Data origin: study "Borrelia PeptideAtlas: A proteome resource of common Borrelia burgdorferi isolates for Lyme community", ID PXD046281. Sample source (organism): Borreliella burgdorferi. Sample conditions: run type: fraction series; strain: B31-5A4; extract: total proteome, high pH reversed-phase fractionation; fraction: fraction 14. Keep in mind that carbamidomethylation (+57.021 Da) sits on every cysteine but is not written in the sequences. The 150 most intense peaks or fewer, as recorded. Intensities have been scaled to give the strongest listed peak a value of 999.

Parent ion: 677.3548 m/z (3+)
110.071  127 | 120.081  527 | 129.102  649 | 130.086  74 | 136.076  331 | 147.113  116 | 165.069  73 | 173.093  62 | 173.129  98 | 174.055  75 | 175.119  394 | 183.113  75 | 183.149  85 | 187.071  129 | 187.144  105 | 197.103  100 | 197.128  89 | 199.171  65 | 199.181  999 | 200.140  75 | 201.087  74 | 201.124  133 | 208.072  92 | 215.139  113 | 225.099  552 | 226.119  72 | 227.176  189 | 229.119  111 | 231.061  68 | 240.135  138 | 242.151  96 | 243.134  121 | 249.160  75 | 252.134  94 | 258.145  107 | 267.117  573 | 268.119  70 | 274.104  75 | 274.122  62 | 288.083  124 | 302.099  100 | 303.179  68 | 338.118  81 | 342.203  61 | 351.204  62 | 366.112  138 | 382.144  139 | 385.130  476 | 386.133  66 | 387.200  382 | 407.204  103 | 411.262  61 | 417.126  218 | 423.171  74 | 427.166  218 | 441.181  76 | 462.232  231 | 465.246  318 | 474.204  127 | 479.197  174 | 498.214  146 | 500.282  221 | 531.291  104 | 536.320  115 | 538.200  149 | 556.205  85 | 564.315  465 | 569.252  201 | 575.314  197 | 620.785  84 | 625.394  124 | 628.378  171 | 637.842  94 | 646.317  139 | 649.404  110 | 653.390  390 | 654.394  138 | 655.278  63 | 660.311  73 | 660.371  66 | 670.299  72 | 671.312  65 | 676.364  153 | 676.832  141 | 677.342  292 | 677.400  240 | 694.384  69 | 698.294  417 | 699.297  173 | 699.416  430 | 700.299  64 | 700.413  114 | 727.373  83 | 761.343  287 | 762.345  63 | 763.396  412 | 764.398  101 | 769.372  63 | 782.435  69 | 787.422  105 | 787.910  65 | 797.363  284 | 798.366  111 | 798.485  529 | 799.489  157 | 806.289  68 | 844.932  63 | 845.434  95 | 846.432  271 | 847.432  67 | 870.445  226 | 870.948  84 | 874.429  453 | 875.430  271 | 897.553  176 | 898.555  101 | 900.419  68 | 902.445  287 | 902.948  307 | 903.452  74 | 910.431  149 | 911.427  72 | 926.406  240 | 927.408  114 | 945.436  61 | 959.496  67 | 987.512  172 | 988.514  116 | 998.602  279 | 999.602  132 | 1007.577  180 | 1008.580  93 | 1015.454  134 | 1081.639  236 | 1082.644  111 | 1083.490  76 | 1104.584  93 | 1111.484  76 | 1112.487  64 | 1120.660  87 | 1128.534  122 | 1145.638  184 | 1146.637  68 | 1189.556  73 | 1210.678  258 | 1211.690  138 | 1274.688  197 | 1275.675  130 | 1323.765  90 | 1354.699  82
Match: LIDDGELEM(ox)TVVAKLPDR (almost certain, 99%)
Modifications: oxidation on M9; Bonds covered: 14 of 17; Order not fixed by the main ion series: G5-E6, P16-D17
Identified fragments: 175.12 is y_1 | 199.18 is a_2 | 227.18 is b_2 | 288.08 is DDG internal | 302.10 is DGE internal | 342.20 is b_3 | 387.20 is y_3 | 417.13 is DDGE internal | 500.28 is y_4 | 564.32 is y_10-H2O^2+ | 628.38 is y_5 | 637.84 is y_11^2+ | 694.38 is y_12^2+ | 699.42 is y_6 | 700.41 is y_6 13C | 787.42 is y_14^2+ | 798.49 is y_7 | 799.49 is y_7 13C | 844.93 is y_15^2+ | 845.43 is y_15^2+ 13C | 870.45 is y_16-CH4SO^2+ | 870.95 is y_16-CH4SO^2+ 13C | 897.55 is y_8 | 898.56 is y_8 13C | 902.45 is y_16^2+ | 902.95 is y_16^2+ 13C | 903.45 is y_16^2+ 13C2 | 998.60 is y_9 | 999.60 is y_9 13C | 1081.64 is y_10-CH4SO | 1082.64 is y_10-CH4SO 13C | 1145.64 is y_10 | 1146.64 is y_10 13C | 1210.68 is y_11-CH4SO | 1211.69 is y_11-CH4SO 13C | 1274.69 is y_11 | 1275.68 is y_11 13C | 1323.77 is y_12-CH4SO